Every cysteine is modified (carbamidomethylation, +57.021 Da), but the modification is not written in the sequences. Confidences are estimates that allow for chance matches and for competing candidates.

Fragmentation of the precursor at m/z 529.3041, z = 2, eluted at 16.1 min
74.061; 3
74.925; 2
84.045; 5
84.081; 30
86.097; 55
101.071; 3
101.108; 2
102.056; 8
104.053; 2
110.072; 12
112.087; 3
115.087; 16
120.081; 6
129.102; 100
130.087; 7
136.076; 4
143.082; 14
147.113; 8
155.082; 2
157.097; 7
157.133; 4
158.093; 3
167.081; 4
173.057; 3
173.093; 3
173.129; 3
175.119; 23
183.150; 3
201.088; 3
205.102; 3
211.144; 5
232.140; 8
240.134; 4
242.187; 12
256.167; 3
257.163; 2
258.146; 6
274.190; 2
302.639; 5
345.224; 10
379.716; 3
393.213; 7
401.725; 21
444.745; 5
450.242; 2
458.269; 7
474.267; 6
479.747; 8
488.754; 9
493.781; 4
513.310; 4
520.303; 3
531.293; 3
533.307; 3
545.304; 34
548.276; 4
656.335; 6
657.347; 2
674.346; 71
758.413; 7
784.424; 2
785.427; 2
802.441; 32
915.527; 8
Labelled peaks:
| m/z | ion |
|---|---|
| 175.119 | y1 |
| 274.190 | y2 |
| 345.224 | y3 |
| 474.267 | y4 |
| 545.304 | y5 |
| 674.346 | y6 |
| 802.441 | y7 |
| 401.725 | y7^2 |
| 915.527 | y8 |
| 458.269 | y8^2 |
| 493.781 | y9^2 |
| 143.082 | b2 |
| 256.167 | b3 |
| 784.424 | b8 |
| 158.093 | y1-NH3 |
| 257.163 | y2-NH3 |
| 656.335 | y6-H2O |
| 393.213 | y7-NH3^2 |
| 115.087 | a2 |
| 520.303 | precursor-H2O^2 |
| 173.093 | int(EA-CO) |
| 201.088 | int(EA) |
| 240.134 | int(KE-H2O) |
| 242.187 | int(LK) |
| 258.146 | int(KE) |
| 84.045 | imm E-H2O |
| 84.081 | imm K-NH3 |
| 86.097 | imm L/I |
| 101.108 | imm K |
| 102.056 | imm E |
| 112.087 | imm R-NH3 |
Sequence: AALKEAEAVR
P(correct): 0.99
Modifications: none | Molecular formula: C45H80N14O15 | Calculated monoisotopic mass: 1056.5928 Da | Error: +0.8 ppm | Share of listed intensity explained: 62% | Cleavages seen: 9 of 9 | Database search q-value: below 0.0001 | Protein: Tropomyosin (EmuJ_000787700, A0A068Y6X9) | Location: 141-150 | Order taken from the database: none

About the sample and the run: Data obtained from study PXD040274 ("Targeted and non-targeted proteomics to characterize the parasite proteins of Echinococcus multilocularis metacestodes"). Source organism: Echinococcus multilocularis. Conditions of this sample: material: metacestode vesicle tissue; method: nanoLC C18, Q Exactive, data-dependent label-free. enzyme=trypsin. Ion dissociation was performed by HCD.